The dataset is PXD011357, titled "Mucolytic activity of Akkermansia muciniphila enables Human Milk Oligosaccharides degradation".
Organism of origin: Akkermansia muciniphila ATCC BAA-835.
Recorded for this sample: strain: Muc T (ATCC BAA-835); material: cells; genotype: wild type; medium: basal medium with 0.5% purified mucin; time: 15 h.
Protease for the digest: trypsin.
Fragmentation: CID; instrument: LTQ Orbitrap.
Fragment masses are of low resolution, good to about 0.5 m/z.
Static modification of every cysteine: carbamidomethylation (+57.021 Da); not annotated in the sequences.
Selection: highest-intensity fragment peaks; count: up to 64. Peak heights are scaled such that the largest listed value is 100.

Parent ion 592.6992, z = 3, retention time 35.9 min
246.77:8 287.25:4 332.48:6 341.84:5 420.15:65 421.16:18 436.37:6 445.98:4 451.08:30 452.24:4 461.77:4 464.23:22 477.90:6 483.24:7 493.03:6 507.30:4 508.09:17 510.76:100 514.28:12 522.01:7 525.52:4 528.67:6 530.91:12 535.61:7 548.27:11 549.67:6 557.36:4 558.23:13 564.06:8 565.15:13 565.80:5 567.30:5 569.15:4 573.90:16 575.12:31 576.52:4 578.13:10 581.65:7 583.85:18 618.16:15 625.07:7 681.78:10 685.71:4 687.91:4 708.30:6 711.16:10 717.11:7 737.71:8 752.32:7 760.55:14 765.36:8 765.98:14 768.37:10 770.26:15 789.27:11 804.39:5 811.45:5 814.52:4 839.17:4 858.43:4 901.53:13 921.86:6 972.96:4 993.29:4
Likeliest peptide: VFPAIAGAPALSPKPLVK
Confidence in the match: fairly confident, 90%
Modifications: none
Elemental formula: C86H142N20O20
Mass error: +2.7 ppm
Intensity explained: 21%
Bond coverage: 8 of 17
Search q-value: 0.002
Protein: Hyalurononglucosaminidase (Amuc_0052, B2ULA9)
Protein's organism: Akkermansia muciniphila
Measured neutral mass: 1775.076 Da
Order not fixed by the main ion series: A6-A8, P9-L11, P13-K18
Fragment ions:
246.77 8 n/a
287.25 4 n/a
332.48 6 n/a
341.84 5 n/a
420.15 65 n/a
421.16 18 n/a
436.37 6 n/a
445.98 4 n/a
451.08 30 n/a
452.24 4 n/a
461.77 4 n/a
464.23 22 n/a
477.90 6 n/a
483.24 7 n/a
493.03 6 n/a
507.30 4 n/a
508.09 17 n/a
510.76 100 y16+++
514.28 12 n/a
522.01 7 n/a
525.52 4 y10++
528.67 6 n/a
530.91 12 n/a
535.61 7 n/a
548.27 11 b12++
549.67 6 n/a
557.36 4 n/a
558.23 13 n/a
564.06 8 n/a
565.15 13 n/a
565.80 5 n/a
567.30 5 n/a
569.15 4 n/a
573.90 16 n/a
575.12 31 n/a
576.52 4 n/a
578.13 10 n/a
581.65 7 n/a
583.85 18 n/a
618.16 15 n/a
625.07 7 y13++
681.78 10 y14++
685.71 4 n/a
687.91 4 n/a
708.30 6 n/a
711.16 10 n/a
717.11 7 y15++
737.71 8 n/a
752.32 7 n/a
760.55 14 n/a
765.36 8 n/a
765.98 14 n/a
768.37 10 y7
770.26 15 n/a
789.27 11 n/a
804.39 5 n/a
811.45 5 n/a
814.52 4 n/a
839.17 4 y17++
858.43 4 n/a
901.53 13 n/a
921.86 6 n/a
972.96 4 n/a
993.29 4 n/a